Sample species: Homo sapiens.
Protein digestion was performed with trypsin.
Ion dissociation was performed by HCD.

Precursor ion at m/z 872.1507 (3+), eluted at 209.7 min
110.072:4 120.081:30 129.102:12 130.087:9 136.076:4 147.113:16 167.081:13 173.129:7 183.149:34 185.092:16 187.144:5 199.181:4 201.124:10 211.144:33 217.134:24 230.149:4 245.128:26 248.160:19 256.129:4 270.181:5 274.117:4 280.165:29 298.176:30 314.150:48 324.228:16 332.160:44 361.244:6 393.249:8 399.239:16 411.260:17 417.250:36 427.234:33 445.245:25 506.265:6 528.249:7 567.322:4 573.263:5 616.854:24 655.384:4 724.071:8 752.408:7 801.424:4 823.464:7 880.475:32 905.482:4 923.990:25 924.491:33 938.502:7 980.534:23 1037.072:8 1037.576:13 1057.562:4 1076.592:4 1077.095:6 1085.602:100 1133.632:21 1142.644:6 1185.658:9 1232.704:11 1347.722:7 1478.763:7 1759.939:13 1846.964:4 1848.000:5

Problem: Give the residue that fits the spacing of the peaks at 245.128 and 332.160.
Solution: Observed difference: 87.032. Matching residue: serine (S). Residue mass: 87.032.

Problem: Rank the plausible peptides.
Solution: FPSLPILSPALMDVPYRLNEITK
Reliability: firm

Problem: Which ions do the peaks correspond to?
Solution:
120.081 F immonium
129.102 y1-H2O
130.087 y1-NH3
136.076 Y immonium
147.113 y1
167.081 internal-PS-H2O
173.129 internal-SL-CO
183.149 internal-LP-CO
185.092 internal-PS
201.124 internal-SL
211.144 internal-LP
217.134 a2
230.149 y2-H2O
245.128 b2
248.160 y2
256.129 internal-SPA
280.165 internal-PSL-H2O
298.176 internal-PSL
314.150 b3-H2O
324.228 internal-LPI
332.160 b3
361.244 y3
411.260 internal-SLPI
417.250 a4
427.234 b4-H2O
445.245 b4
528.249 internal-PALMD
567.322 y9²⁺
616.854 y10²⁺
655.384 b6
880.475 y15²⁺
923.990 y16²⁺
924.491 y16²⁺+i
980.534 y17²⁺
1037.072 y18²⁺
1037.576 y18²⁺+i
1076.592 y19-H2O²⁺
1077.095 y19-NH3²⁺
1085.602 y19²⁺
1133.632 y9
1185.658 y21²⁺
1232.704 y10
1347.722 y11
1478.763 y12
1759.939 y15
1846.964 y16